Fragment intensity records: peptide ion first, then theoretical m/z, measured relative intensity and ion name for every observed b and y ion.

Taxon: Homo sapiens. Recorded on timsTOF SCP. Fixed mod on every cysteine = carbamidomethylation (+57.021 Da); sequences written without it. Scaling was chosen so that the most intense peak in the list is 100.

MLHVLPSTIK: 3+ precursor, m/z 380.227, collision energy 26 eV
382.191=85 b3+
447.774=100 y8++
448.277=40 y4+
545.329=33 y5+
594.343=60 b5+
658.413=49 y6+

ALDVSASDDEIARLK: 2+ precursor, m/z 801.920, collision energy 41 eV
260.197=72 y2+
300.155=100 b3+
399.224=53 b4+
416.298=50 y3+
486.256=49 b5+
487.335=86 y4+
557.293=32 b6+
600.419=49 y5+
729.462=57 y6+
844.489=78 y7+
874.379=57 b9+
959.516=47 y8+
1003.421=49 b10+
1046.548=47 y9+
1116.505=36 b11+
1117.585=62 y10+
1204.617=61 y11+
1303.685=34 y12+

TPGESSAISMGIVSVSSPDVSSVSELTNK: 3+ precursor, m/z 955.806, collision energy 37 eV
362.203=43 y3+
385.172=34 b4+
475.287=37 y4+
630.273=48 b7+
638.325=100 y12++
681.841=46 y13++
691.362=27 y6+
725.357=40 y14++
743.357=28 b8+
774.891=56 y15++
790.430=16 y7+
818.407=18 y16++
830.389=21 b9+
877.463=22 y8+
961.430=33 b10+
964.495=47 y9+
1018.451=42 b11+
1131.535=24 b12+
1230.604=41 b13+
1275.643=32 y12+
1362.675=26 y13+

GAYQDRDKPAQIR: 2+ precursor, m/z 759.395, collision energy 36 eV
584.352=42 y5+
691.316=39 b6+
712.446=66 y6+
806.343=100 b7+
827.473=34 y7+
934.438=23 b8+

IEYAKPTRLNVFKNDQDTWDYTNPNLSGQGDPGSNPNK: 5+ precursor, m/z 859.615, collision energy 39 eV
261.156=34 y2+
357.182=72 y7++
358.208=61 y3+
406.197=83 b3+
472.251=41 y4+
477.234=52 b4+
535.747=60 y11++
559.283=58 y5+
579.263=45 y12++
605.329=40 b5+
616.305=48 y6+
635.805=56 y13++
713.358=100 y7+
741.353=58 y15++
798.374=55 y16++
828.385=41 y8+
885.406=49 y9+
895.483=6 b15++
1013.465=26 y10+
1070.486=37 y11+
1131.506=58 y21++
1157.518=11 y12+
1270.602=28 y13+

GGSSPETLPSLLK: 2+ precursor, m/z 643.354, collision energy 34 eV
260.197=41 y2+
289.114=47 b4+
373.281=28 y3+
386.167=39 b5+
460.313=31 y4+
515.210=32 b6+
557.366=100 y5+
616.257=38 b7+
670.450=59 y6+
729.341=36 b8+
771.497=37 y7+
900.540=33 y8+
997.593=64 y9+

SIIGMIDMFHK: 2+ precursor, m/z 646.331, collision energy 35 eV
284.172=38 y2+
314.207=51 b3+
371.229=68 b4+
431.240=52 y3+
562.281=46 y4+
677.308=68 y5+
790.392=46 y6+
921.432=34 y7+
978.454=100 y8+
1091.538=12 y9+

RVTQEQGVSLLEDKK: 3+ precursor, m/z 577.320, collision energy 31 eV
275.208=60 y2+
357.224=40 b3+
373.226=30 y6++
390.235=66 y3+
400.206=69 b7++
449.741=49 b8++
485.283=71 b4+
493.257=85 b9++
519.277=38 y4+
549.799=50 b10++
614.326=100 b5+
632.361=56 y5+
742.384=48 b6+
745.445=12 y6+
799.406=53 b7+
832.477=61 y7+
898.474=35 b8+
931.546=53 y8+
985.506=26 b9+
988.567=34 y9+

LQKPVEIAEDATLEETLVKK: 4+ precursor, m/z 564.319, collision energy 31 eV
348.208=64 b6++
374.276=30 y3+
480.292=59 y8++
487.360=57 y4+
504.790=100 b9++
562.303=62 b10++
566.335=44 y10++
566.366=65 b5+
588.408=37 y5+
623.848=75 y11++
688.369=48 y12++
695.409=98 b6+
717.451=67 y6+
723.888=68 y13++
808.493=51 b7+
846.493=39 y7+
959.577=41 y8+
1123.599=51 b10+

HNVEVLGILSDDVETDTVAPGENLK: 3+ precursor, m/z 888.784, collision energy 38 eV
260.197=44 y2+
329.182=31 y6++
351.178=55 b3+
374.240=41 y3+
431.743=61 b8++
480.220=23 b4+
488.285=43 b9++
560.304=37 y5+
572.796=55 y11++
579.289=39 b5+
646.828=22 b12++
657.357=100 y6+
686.851=44 y13++
692.373=27 b6+
696.362=57 b13++
728.394=56 y7+
744.365=35 y14++
749.394=17 b7+
811.407=47 b15++
827.462=28 y8+
862.478=64 b8+
919.444=49 b17++
928.510=33 y9+
975.562=25 b9+
1043.531=26 y20++
1043.537=55 y10+
1146.056=39 b22++
1273.627=26 y12+

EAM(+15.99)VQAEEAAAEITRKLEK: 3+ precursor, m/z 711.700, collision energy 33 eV
348.122=41 b3+
444.287=65 y7++
447.191=61 b4+
544.327=52 y9++
575.249=37 b5+
579.846=61 y10++
615.364=55 y11++
646.286=26 b6+
679.886=50 y12++
744.407=50 y13++
779.925=100 y14++
843.955=52 y15++
893.489=59 y16++
967.007=37 y17++
1016.610=22 y8+

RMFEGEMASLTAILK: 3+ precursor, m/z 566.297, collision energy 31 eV
545.366=70 y5+
564.260=100 b4+
621.281=65 b5+
745.482=82 y7+
750.324=74 b6+
947.559=87 y9+
952.402=45 b8+